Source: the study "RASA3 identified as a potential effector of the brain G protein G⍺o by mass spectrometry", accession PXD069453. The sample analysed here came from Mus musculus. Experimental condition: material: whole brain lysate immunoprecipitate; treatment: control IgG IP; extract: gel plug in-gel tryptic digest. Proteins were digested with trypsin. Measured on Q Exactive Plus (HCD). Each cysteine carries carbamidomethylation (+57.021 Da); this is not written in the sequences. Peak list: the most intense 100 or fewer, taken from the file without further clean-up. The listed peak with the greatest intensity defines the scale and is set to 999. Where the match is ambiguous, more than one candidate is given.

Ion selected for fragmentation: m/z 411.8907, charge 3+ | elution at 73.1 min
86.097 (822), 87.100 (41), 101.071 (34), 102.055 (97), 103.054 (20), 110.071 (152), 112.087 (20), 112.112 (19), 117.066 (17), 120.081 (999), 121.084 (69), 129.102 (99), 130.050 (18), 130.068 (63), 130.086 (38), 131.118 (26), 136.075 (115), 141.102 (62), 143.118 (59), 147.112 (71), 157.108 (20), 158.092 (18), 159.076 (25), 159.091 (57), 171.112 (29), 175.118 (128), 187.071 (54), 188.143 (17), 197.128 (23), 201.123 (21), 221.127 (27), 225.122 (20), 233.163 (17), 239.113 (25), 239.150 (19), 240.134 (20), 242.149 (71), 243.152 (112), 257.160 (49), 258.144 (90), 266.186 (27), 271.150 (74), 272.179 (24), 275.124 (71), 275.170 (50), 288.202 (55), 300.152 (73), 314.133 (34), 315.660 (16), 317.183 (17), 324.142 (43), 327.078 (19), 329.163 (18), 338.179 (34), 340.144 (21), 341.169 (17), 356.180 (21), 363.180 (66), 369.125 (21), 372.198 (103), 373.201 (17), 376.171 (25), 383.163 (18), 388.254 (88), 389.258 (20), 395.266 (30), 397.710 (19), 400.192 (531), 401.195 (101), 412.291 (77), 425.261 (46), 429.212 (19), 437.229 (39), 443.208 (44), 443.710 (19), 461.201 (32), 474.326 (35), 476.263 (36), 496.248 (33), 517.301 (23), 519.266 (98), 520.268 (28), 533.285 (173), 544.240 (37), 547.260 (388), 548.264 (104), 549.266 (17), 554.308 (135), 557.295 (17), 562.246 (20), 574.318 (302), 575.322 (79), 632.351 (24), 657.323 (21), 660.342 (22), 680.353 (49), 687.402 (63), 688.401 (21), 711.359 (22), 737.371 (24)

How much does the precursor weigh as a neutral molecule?
The calculation (m/z − 1.00728) × 3 returns 1232.650 Da.

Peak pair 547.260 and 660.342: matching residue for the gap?
With a residue mass of 113.084, leucine or isoleucine (L/I) matches the gap of 113.082.

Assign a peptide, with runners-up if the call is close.
RNEFLGELQK - very strong

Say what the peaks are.
86.097 = imm L/I, 87.100 = imm L/I 13C, 101.071 = imm Q, 102.055 = imm E, 112.087 = imm R-NH3, 120.081 = imm F, 121.084 = imm F 13C, 129.102 = y1-H2O, 130.086 = y1-NH3, 143.118 = internal LG-CO, 147.112 = y1, 159.076 = internal GE-CO, 171.112 = internal LG, 187.071 = internal GE, 242.149 = internal LQ, 243.152 = a2, 257.160 = y2-H2O, 258.144 = y2-NH3, 271.150 = b2, 275.170 = y2, 300.152 = internal LGE, 372.198 = a3, 373.201 = a3 13C, 383.163 = b3-NH3, 388.254 = y3, 389.258 = y3 13C, 400.192 = b3, 401.195 = b3 13C, 517.301 = y4, 519.266 = a4, 520.268 = a4 13C, 547.260 = b4, 548.264 = b4 13C, 549.266 = b4 13C2, 557.295 = y5-NH3, 574.318 = y5, 575.322 = y5 13C, 632.351 = a5, 660.342 = b5, 687.402 = y6, 688.401 = y6 13C

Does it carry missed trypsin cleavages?
1, after R1.

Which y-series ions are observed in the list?
y1, y2, y3, y4, y5 and y6.